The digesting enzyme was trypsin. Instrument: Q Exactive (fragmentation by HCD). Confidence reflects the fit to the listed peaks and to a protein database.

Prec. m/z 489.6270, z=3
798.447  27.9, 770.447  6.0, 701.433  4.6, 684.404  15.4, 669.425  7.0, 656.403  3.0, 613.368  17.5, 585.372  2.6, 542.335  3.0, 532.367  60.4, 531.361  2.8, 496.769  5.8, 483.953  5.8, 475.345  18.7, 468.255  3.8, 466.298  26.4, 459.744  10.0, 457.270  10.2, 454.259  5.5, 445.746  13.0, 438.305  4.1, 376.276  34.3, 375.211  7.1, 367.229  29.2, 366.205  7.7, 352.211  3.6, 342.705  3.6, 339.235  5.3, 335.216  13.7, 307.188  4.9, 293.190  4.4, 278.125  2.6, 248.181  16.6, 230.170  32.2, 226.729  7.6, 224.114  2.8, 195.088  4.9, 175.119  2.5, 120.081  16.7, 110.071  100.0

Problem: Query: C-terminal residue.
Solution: It is lysine (K).

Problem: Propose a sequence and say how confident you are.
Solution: [TMT6plex]-HVFANHGVK[TMT6plex], probability 90%

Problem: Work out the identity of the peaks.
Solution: 110.07 is imm(H), 120.08 is imm(F), 195.09 is int(HG), 230.17 is tag ion, 307.19 is b3++, 335.22 is y4++, 339.24 is a1, 342.71 is b4++, 367.23 is b1, 376.28 is y1, 438.31 is a2, 459.74 is b6-NH3++, 466.30 is b2, 468.26 is b6++, 475.35 is y2, 483.95 is prec-NH3+++, 496.77 is b7++, 532.37 is y3, 585.37 is a3, 613.37 is b3, 656.40 is a4, 669.43 is y4, 684.40 is b4, 770.45 is a5, 798.45 is b5

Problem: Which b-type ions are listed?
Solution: b1, b2, b3, b4, b5, b6 and b7.

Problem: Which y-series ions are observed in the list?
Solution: y1, y2, y3 and y4.

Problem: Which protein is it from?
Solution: Dihydrolipoyl dehydrogenase 2, mitochondrial (LPD2, Q9M5K2), residues 105 to 113; number of other genes with the same peptide: 1.

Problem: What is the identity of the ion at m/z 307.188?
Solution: Ion b3++ is the peak at m/z 307.188: the first 3 residues (HVF), charge 2+.